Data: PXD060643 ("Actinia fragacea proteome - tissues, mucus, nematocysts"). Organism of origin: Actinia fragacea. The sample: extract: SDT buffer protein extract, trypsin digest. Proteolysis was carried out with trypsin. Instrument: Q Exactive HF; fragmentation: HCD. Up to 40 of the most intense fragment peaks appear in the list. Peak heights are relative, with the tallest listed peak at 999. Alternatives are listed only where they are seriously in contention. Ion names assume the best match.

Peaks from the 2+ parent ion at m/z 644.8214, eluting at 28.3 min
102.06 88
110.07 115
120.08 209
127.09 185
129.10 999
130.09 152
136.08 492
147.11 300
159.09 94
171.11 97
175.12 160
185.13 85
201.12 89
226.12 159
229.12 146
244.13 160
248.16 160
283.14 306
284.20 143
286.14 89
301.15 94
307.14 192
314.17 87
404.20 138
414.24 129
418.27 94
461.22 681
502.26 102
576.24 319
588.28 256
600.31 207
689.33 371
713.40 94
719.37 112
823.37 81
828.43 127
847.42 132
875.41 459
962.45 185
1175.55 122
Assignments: {"129.10": "y1-H2O", "461.22": "y4", "875.41": "y7", "689.33": "y6", "576.24": "y5", "147.11": "y1", "588.28": "y10 2+", "600.31": "b5", "307.14": "y2", "244.13": "internal-DK", "130.09": "y1-NH3", "229.12": "internal-ID", "404.20": "y3", "414.24": "b4", "828.43": "b7", "1175.55": "y10", "502.26": "y8 2+", "171.11": "b2", "713.40": "b6", "159.09": "imm. W", "301.15": "internal-GDK", "201.12": "internal-ID-CO", "286.14": "b3"}
Rank 1: IGDKWIDGPC[Carbamidomethyl]K
Est. probability: 99%
Other possibilities: none
Error: +0.1 ppm
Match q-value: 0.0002
Source protein: GPI-anchored protein pfl2 (LOC116288024, A0A6P8H562)
Residues: 166-176
Measured neutral mass: 1287.628 Da
Order not fixed by the main ion series: none